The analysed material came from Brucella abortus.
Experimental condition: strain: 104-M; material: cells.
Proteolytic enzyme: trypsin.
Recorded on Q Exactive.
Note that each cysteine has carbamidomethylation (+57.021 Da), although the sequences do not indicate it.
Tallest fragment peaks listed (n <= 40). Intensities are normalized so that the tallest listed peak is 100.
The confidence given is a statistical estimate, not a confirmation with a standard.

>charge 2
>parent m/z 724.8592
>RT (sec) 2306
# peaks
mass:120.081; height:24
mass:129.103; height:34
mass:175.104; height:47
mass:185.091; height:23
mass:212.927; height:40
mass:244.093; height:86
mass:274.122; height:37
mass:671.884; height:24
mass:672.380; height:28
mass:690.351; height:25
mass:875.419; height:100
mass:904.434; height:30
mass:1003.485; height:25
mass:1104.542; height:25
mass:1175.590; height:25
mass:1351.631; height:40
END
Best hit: MAAASLDDVAGQTAK
Estimated confidence: 0.60
Lower-ranked matches: none of these [0.40]
Ion assignments: b3 (274.122), y1-18 (129.103), y9 (904.434), y11 (1104.542), y12 (1175.590)